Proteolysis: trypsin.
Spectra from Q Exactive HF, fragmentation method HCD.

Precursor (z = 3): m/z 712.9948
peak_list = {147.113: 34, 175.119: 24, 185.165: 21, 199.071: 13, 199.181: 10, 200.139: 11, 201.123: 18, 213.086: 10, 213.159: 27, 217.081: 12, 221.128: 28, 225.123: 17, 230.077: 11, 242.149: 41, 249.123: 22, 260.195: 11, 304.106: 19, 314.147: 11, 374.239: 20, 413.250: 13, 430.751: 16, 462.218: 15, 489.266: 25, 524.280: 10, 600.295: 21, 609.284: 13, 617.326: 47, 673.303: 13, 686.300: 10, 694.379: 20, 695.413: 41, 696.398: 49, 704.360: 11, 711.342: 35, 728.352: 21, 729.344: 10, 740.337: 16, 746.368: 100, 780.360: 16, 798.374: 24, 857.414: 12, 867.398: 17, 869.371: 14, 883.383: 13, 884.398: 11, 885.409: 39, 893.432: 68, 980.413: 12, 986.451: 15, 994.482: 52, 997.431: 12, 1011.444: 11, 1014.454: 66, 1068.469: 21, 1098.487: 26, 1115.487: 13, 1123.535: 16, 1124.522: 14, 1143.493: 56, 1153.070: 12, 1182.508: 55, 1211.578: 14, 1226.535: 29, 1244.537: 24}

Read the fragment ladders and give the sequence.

Given a precursor m/z of 712.9948 and a charge of 3+, the neutral mass equals 2135.963 Da.

Beginning at water plus a proton (19.018), read the y ions from the C-terminus:
y1 147.113: +128.095 = K
y2 260.195: +113.082 = L/I
y3 374.239: +114.044 = N
y4 489.266: +115.027 = D
y5 617.326: +128.060 = Q
y6 746.368: +129.042 = E
y7 893.432: +147.064 = F
y8 994.482: +101.050 = T
y9 1123.535: +129.053 = E
Spacing between the final y ion and MH+: 1013.43 = unidentified residues

b fragments, read from the N-terminus, starting with one proton (1.007):
b ion 711.342: +710.335 = unidentified residues
b ion 798.374: +87.032 = S
b ion 885.409: +87.035 = S
b ion 1014.454: +129.045 = E
b ion 1143.493: +129.039 = E
b ion 1244.537: +101.044 = T

From these steps alone: [710.335 Da]SSEETFEQDNLK. Leu and Ile weigh the same, so both are written L.

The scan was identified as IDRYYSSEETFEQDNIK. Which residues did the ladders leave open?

710.335 = IDRYY (calculated 710.339)
Its calculated mass is 2135.965 Da, and the precursor gives 2135.963.

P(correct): 99%
Fragment ions:
ion	m/z
y1	147.11
int. SE-H2O	199.07
a2	201.12
int. SE	217.08
int. TF-CO	221.13
int. DN	230.08
int. TF	249.12
y2	260.20
y3	374.24
y4	489.27
y5-NH3	600.30
y5	617.33
b5	711.34
y6-H2O	728.35
y6-NH3	729.34
y6	746.37
b6-H2O	780.36
b6	798.37
a7	857.41
b7-H2O	867.40
b7	885.41
y7	893.43
a8	986.45
y8	994.48
b8-NH3	997.43
b8	1014.45
y9	1123.54
b9	1143.49
b10-H2O	1226.54
b10	1244.54